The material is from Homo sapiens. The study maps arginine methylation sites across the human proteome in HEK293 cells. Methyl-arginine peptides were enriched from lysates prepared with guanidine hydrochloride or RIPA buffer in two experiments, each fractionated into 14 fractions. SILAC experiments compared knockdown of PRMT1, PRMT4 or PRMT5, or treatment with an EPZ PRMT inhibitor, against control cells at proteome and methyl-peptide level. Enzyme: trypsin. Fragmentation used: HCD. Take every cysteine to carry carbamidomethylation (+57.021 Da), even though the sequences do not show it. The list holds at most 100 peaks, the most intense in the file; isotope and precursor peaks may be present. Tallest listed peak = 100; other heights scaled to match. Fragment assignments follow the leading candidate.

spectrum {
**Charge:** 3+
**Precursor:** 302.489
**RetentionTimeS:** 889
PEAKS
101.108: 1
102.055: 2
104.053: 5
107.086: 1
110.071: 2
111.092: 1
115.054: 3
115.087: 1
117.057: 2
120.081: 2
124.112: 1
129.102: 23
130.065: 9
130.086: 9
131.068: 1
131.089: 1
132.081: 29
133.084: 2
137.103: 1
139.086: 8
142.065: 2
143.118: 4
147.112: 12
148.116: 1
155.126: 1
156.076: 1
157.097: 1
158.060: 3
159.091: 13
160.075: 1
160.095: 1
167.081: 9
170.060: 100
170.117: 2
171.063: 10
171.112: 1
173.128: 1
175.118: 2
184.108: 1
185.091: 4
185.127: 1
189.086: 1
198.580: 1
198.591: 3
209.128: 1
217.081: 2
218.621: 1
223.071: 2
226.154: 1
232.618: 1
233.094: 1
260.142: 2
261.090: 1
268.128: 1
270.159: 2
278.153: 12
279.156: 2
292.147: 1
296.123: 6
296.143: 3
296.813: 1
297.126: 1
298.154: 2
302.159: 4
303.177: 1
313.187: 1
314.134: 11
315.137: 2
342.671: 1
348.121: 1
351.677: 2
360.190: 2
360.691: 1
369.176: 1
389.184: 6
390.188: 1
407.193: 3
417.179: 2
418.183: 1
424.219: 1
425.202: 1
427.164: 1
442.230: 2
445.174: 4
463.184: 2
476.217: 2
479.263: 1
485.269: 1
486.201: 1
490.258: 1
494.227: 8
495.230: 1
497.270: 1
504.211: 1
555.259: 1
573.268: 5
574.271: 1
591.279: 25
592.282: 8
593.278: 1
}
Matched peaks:
ion	m/z
imm K	101.108
imm E	102.055
imm M	104.053
y1-H2O	129.102
y1-NH3	130.086
y1-NH3+i	131.089
y1	147.112
y1+i	148.116
imm W	159.091
imm W+i	160.095
y2-H2O	260.142
y2	278.153
y2+i	279.156
internal-PSE-H2O	296.123
y5(2+)	296.143
precursor-NH3(3+)	296.813
internal-PSE-H2O+i	297.126
b2-NH3	298.154
internal-KPS	313.187
internal-PSE	314.134
internal-PSE+i	315.137
internal-SEM	348.121
y6-NH3(2+)	351.677
y6(2+)	360.190
y6(2+)+i	360.691
y3-H2O	389.184
y3-H2O+i	390.188
y3	407.193
internal-KPSE	442.230
internal-PSEM	445.174
y4-H2O	476.217
y4	494.227
y4+i	495.230
y5-H2O	573.268
y5-H2O+i	574.271
y5	591.279
y5+i	592.282
Proposed sequence: WKPSEMK
Reliability: 0.99
Also possible: none
Mods: none
Elemental formula: C41H64N10O11S
Matched intensity: 43%
Bond coverage: 6 of 6
Organism: Homo sapiens
Observed mass: 904.445 Da